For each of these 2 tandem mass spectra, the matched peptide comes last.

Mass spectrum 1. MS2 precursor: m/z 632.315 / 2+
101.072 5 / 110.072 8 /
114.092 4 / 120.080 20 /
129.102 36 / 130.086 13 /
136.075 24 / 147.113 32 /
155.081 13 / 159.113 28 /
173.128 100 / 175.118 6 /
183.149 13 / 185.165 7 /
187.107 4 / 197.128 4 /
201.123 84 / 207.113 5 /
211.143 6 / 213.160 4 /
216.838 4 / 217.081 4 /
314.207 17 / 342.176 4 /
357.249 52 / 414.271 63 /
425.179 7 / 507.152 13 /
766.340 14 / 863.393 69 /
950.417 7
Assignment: SILSPGGSC[Trioxidation]GPIK
Conf.: fairly high, 85%
Could also be: none found
Theoretical neutral mass: 1262.6177 Da
Matched intensity: 79%
Bonds covered: 7 of 12
Peaks accounted for: 129.10 y1-H2O+, 130.09 y1-NH3+, 147.11 y1+, 155.08 internal PG, 173.13 a2+, 183.15 internal PI-CO, 201.12 b2+, 211.14 internal PI, 314.21 b3+, 357.25 y3+, 414.27 y4+, 507.15 internal PGGSC[Trioxidation]G, 766.34 y8+, 863.39 y9+, 950.42 y10+

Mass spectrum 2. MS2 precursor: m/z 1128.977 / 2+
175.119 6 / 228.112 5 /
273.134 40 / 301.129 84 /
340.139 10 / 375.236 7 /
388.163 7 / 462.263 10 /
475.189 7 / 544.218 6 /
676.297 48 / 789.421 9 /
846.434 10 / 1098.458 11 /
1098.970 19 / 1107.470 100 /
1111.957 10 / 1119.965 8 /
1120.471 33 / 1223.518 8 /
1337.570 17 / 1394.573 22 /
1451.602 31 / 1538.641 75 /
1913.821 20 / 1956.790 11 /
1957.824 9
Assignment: HYSSSRSGGGGGGGGC[Methylthio]GGGGGVSSLR picked at isotope +1
Conf.: fairly high, 90%
Could also be: none found
Theoretical neutral mass: 2254.9556 Da
Matched intensity: 61%
Bonds covered: 13 of 25
Peaks accounted for: 175.12 y1+, 273.13 a2+, 301.13 b2+, 375.24 y3+, 388.16 b3+, 462.26 y4+, 475.19 b4+, 544.22 b5-H2O+, 789.42 y9+, 846.43 y10+, 1119.97 precursor-NH3++, 1120.47 precursor-NH3++ iso1, 1223.52 y15+, 1337.57 y17+, 1394.57 y18+, 1451.60 y19+, 1538.64 y20+

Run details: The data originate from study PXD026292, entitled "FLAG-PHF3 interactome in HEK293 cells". Derived from Homo sapiens. The sample: strain: HEK293T; material: cells (anti-FLAG immunoprecipitate); treatment: empty vector control; time: 48 h after transfection; extract: glycine eluate, trypsin digest. Proteins were cut into peptides with trypsin. The spectra come from Q Exactive, and fragmentation was by HCD.